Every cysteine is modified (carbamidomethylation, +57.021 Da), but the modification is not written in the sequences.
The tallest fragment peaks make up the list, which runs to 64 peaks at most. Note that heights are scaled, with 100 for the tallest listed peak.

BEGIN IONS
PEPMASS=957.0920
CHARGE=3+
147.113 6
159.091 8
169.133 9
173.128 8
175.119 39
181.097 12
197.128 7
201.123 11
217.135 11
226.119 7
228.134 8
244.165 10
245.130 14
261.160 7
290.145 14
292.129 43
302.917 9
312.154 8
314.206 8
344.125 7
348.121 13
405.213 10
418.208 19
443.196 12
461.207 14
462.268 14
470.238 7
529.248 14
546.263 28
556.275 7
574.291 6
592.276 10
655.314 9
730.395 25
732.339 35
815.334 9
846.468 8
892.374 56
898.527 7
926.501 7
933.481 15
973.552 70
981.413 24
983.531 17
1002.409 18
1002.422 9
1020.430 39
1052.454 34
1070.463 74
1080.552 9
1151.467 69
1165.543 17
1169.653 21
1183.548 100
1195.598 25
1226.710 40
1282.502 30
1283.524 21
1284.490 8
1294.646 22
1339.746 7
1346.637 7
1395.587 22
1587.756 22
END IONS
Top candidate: LPTPMDCPSAIYQLMMQCWQQDR
Assignment confidence: almost certain, 99%
Mods: only the fixed ones; Elemental formula: C122H189N33O37S5; Calculated monoisotopic mass: 2868.2526 Da; Intensity explained: 58%; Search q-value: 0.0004; Observed mass: 2868.254 Da
Fragment annotation:
ion	m/z
y1+ +R	175.119
y2+ +D	290.145
y3+ +Q	418.208
y4+ +Q	546.263
y5+ +W	732.339
y6+ +C	892.374
y7+ +Q	1020.430
y8+ +M	1151.467
y9+ +M	1282.502
y10+ +L	1395.587
b6+	655.314
b7+ +C	815.334
b10+ +PSA	1070.463
b11+ +I	1183.548
b14+ +YQL	1587.756
y7-H2O+	1002.422
b9-H2O+	981.413
b10-H2O+	1052.454
b11-H2O+	1165.543
internal LM-CO	217.135
internal LM	245.130
internal YQ	292.129
internal PMD	344.125
internal IYQ	405.213
imm. W	159.091

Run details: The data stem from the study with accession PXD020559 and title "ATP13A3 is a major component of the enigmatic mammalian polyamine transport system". organism=Cricetulus griseus. The study asks why mutant Chinese hamster ovary cells (CHO-MG) take up less polyamine and resist the polyamine synthesis inhibitor MGBG. Label-free membrane proteomics compared four biological replicates each of wild-type CHO and CHO-MG cells, alongside genome sequencing and knockdown or complementation of ATP13A3. Experimental condition: strain: CHO cells; material: cells; extract: membrane fraction. For digestion, trypsin was used. Analysis was carried out on Q Exactive HF. These are deconvoluted peaks, so an ion of higher charge, the precursor included, can appear at its 1+ m/z.